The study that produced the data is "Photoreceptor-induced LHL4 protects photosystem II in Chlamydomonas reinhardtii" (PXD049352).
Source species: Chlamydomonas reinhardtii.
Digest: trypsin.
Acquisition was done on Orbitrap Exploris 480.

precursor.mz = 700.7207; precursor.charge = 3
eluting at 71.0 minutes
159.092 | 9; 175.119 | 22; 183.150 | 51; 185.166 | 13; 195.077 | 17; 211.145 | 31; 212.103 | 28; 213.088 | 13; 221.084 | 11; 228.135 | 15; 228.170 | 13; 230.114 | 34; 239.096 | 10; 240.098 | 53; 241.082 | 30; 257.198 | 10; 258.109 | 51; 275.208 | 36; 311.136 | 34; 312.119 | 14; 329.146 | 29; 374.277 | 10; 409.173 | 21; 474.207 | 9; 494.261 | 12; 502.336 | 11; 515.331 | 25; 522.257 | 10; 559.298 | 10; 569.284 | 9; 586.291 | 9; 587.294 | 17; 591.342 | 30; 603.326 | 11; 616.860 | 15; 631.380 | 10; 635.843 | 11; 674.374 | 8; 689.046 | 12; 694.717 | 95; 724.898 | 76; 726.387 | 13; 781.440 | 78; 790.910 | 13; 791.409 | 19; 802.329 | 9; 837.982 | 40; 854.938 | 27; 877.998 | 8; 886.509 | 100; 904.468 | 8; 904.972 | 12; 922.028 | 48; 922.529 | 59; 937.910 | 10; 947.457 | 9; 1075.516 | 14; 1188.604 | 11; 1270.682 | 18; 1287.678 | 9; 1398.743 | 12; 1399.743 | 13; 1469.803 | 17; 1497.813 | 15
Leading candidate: QEAPLITDRFNALEQVKK, 0.99
Elemental formula: C93H154N26O29
Calculated mass: 2099.1375 Da
Error: +1.3 ppm
Bond coverage: 11 of 17
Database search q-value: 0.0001
Source protein: Cytochrome b559 subunit alpha (psbE, P48268)
Organism: Chlamydomonas reinhardtii
Neutral mass: 2099.140 Da
Order not shown by the fragments: Q1-E2, R9-L13
Identified fragments: 275.21 (y2), 374.28 (y3), 502.34 (y4), 631.38 (y5), 616.86 (y10^2), 674.37 (y11^2), 724.90 (y12^2), 781.44 (y13^2), 837.98 (y14^2), 886.51 (y15^2), 591.34 (y15^3), 922.03 (y16^2), 258.11 (b2), 329.15 (b3), 257.20 (y2-18), 878.00 (y15-17^2), 240.10 (b2-18), 241.08 (b2-17), 311.14 (b3-18), 312.12 (b3-17), 409.17 (b4-17), 522.26 (b5-17), 726.39 (b13-18^2), 790.91 (b14-18^2), 854.94 (b15-18^2), 904.47 (b16-18^2), 904.97 (b16-17^2), 230.11 (a2), 694.72 (precursor-18^3), 183.15 (internal PL-28), 211.15 (internal PL), 228.14 (internal QV), 228.17 (internal VK), 791.41 (b14-18^2 isotope), 922.53 (y16^2 isotope)